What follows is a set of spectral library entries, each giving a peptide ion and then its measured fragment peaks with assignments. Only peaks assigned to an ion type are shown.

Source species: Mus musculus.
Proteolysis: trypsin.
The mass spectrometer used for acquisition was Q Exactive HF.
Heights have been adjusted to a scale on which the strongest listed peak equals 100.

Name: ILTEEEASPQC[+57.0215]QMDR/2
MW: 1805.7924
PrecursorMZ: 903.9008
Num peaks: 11
175.119 13 y1
199.180 27 a2
227.175 13 b2
360.139 13 int(TEE)
934.385 100 y7
1021.414 63 y8
1092.453 59 y9
1221.491 32 y10
1350.535 24 y11
1479.561 9 y12
1580.615 15 y13
Certainty: high, 99%

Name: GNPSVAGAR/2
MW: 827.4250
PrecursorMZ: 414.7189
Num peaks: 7
175.119 63 y1
303.177 35 y3
329.187 33 y7²⁺
374.214 31 y4
473.282 65 y5
560.313 100 y6
657.364 61 y7
Certainty: high, 99%